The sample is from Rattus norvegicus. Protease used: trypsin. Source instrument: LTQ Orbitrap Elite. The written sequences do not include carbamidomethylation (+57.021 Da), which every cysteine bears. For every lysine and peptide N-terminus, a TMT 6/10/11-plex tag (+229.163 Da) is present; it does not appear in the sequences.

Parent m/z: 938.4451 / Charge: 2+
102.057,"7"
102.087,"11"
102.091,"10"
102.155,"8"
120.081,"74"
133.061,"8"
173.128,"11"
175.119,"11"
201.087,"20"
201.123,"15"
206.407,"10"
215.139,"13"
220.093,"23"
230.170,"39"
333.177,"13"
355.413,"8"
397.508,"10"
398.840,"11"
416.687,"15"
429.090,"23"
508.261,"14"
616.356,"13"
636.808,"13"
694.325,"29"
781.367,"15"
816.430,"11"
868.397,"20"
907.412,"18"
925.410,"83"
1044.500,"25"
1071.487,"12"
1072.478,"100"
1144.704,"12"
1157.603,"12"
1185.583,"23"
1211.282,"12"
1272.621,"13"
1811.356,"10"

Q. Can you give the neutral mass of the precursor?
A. The calculation (m/z − 1.00728) × 2 returns 1874.876 Da.

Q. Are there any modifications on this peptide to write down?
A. No, none.

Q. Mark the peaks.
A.
| m/z | ion |
|---|---|
| 133.06 | y1 |
| 220.09 | y2 |
| 333.18 | y3 |
| 508.26 | b2 |
| 694.33 | b4 |
| 868.40 | b6 |
| 925.41 | b7 |
| 1072.48 | b8 |
| 173.13 | internal IS-CO |
| 201.09 | internal AE |
| 201.12 | internal IS |
| 120.08 | imm. F |
| 230.17 | cleaved tag |

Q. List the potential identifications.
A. YDADSSGFISAAELSN (prob. 99%)

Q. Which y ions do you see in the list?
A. y1, y2 and y3.

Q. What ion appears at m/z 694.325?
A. Ion: b4. m/z: 694.325. Corresponds to the first 4 residues (YDAD), charge 1+.

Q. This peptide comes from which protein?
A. Secretagogin (Scgn, Q6R556), residues 117 to 132.

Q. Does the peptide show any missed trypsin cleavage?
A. Zero.